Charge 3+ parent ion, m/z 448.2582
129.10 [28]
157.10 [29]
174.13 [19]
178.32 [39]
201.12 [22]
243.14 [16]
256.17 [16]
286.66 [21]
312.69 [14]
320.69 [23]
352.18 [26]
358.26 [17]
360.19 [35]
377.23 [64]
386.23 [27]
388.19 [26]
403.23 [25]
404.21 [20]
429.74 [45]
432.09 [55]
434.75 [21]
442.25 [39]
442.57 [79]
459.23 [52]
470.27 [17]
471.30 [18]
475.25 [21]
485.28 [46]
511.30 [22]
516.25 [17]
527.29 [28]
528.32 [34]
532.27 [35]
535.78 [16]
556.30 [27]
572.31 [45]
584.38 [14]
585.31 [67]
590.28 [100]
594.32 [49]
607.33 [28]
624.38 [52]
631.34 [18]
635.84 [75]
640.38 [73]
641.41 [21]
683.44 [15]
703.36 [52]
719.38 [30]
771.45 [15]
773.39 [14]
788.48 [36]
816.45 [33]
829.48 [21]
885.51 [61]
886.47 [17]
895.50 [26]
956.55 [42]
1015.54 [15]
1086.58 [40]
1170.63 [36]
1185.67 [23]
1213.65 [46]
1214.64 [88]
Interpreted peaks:
703.36 z6
624.38 b6
485.28 y4
429.74 b8^2+
572.31 y5
442.25 precursor-H2O^3+
788.48 c7
1170.63 z11
360.19 y6^2+
528.32 c5
816.45 z7
719.38 y6
556.30 z5
386.23 b7^2+
352.18 z6^2+
1185.67 c11
511.30 b5
286.66 y5^2+
641.41 c6
174.13 c1
471.30 c4
243.14 y4^2+
771.45 b7
312.69 b6^2+
Candidates, best first:
  RLPSGLFSPNVR, almost certain
Chemical formula: C60H99N19O16
Calculated mass: 1341.7517 Da

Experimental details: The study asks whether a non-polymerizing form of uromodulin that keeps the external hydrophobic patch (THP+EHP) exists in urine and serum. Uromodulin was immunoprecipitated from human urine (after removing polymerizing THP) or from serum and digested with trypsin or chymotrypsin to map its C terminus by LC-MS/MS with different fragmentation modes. The sample: organism: Homo sapiens; method: Orbitrap Fusion Lumos, trypsin digest, EThcD. Enzyme: trypsin. Spectra were acquired by EThcD fragmentation.